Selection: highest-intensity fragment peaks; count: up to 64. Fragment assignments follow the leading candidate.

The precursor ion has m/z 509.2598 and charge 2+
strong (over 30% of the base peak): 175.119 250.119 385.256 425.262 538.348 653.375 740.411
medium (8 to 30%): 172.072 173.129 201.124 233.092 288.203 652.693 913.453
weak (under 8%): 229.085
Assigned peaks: 175.12 = y1 | 288.20 = y2 | 425.26 = y3 | 538.35 = y4 | 653.38 = y5 | 740.41 = y6 | 250.12 = a2
Assignment: NYSDLHIR
Posterior probability: 0.99
Modified residues: none
Theoretical neutral mass: 1016.5039 Da
Share of listed intensity explained: 73%
Backbone bonds with an ion: 6 of 7
Protein: Uncharacterized protein (THAPSDRAFT_508, B8C572)
Neutral mass: 1016.505 Da
Order not fixed by the main ion series: N1-Y2

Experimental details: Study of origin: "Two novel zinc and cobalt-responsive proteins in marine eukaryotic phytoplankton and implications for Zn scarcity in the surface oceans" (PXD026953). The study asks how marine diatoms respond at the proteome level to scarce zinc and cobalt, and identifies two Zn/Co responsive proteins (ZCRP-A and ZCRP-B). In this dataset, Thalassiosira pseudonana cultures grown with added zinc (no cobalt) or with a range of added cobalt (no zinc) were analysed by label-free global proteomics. Recorded for this sample: organism: Thalassiosira pseudonana; strain: CCMP1335; material: whole cells; treatment: cobalt added (no zinc); time: log phase; medium: EDTA-buffered trace metal seawater medium. Digested with trypsin. The mass spectrometer used for acquisition was Q Exactive.